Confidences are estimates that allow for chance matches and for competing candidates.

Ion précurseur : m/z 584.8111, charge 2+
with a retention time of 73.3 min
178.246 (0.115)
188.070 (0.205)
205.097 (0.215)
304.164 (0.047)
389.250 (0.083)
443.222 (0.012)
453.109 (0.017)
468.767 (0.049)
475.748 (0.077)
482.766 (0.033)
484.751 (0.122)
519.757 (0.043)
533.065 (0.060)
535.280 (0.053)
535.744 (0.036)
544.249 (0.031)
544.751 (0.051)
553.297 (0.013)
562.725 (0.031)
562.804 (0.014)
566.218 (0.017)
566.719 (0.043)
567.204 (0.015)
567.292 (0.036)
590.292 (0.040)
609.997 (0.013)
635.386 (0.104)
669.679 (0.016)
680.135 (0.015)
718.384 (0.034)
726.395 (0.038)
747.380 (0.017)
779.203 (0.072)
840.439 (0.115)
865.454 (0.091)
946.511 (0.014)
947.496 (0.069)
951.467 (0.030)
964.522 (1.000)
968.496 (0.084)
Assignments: 205.097 -> y1 +W | 304.164 -> y2 +V | 726.395 -> y5 +FKF | 840.439 -> y6 +N | 968.496 -> y7 +Q | 484.751 -> y7 2+ | 535.280 -> y8 2+ +T | 443.222 -> b4 | 590.292 -> b5 +F | 718.384 -> b6 +K | 865.454 -> b7 +F | 964.522 -> b8 +V | 482.766 -> b8 2+ | 951.467 -> y7-NH3 | 946.511 -> b8-H2O | 947.496 -> b8-NH3
Match: VTQNFKFVW
How sure: firm, 99%
Lower-ranked matches: none
PTMs: none; Monoisotopic mass: 1167.6077 Da; Explained intensity: 63%; Backbone bonds with an ion: 8 of 8

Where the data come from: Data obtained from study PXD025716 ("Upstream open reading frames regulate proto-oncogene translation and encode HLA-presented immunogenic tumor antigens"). The sample derives from Homo sapiens. Experimental condition: material: CD34-enriched hematopoietic progenitor cells from mobilized blood; clinical group: benign (no hematological malignancy); extract: HLA class I peptides (W6/32 immunoaffinity); method: nano-LC-MS/MS, Orbitrap Fusion Lumos, CID, positive. A protease was not used on the sample before the peptides were measured. Fragmentation | CID.